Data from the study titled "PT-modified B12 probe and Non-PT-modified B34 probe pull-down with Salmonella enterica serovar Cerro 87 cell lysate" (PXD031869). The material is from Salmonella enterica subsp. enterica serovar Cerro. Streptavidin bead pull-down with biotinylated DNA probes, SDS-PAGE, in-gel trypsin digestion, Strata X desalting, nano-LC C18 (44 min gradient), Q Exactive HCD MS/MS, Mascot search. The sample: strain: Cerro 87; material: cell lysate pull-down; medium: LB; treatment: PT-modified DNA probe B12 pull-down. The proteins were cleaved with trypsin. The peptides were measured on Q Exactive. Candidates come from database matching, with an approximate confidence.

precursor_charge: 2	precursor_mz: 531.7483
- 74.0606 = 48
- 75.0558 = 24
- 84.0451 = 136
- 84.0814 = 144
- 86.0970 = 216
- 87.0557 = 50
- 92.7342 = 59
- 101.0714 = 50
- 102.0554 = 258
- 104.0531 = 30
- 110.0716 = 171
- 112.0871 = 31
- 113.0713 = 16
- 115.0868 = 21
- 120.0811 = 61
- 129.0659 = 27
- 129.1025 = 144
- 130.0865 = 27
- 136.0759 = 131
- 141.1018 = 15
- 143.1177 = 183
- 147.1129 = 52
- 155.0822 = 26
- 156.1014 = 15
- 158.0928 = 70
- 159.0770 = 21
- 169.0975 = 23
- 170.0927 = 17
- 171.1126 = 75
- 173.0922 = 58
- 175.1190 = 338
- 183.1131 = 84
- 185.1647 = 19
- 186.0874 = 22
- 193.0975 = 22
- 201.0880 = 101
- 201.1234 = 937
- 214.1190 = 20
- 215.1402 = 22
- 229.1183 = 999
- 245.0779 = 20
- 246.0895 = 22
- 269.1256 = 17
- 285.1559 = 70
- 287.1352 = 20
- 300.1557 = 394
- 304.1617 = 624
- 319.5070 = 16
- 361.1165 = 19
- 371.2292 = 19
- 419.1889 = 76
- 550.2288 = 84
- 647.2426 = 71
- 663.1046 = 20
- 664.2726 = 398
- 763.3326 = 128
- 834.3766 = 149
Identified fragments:
m/z 84.05: Imm-E-18
m/z 87.06: Imm-N
m/z 102.06: Imm-E
m/z 104.05: Imm-M
m/z 112.09: Imm-R-17
m/z 143.12: internal AV-28
m/z 158.09: y1-17
m/z 171.11: internal AV
m/z 173.09: internal EA-28
m/z 175.12: y1
m/z 201.09: internal EA
m/z 201.12: a2
m/z 214.12: internal VN
m/z 229.12: b2
m/z 245.08: internal DE
m/z 246.09: internal NM
m/z 285.16: internal AVN
m/z 287.14: y2-17
m/z 300.16: b3
m/z 304.16: y2
m/z 361.12: internal NMD
m/z 419.19: y3
m/z 550.23: y4
m/z 647.24: y5-17
m/z 664.27: y5
m/z 834.38: y7
Rank 1: VEAVNMDER
ID confidence: high, 99%
Lower-ranked matches: nothing close
Modified residues: none
Precursor mass error: +0.8 ppm
Backbone bonds with an ion: 7 of 8
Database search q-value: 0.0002
Measured neutral mass: 1061.482 Da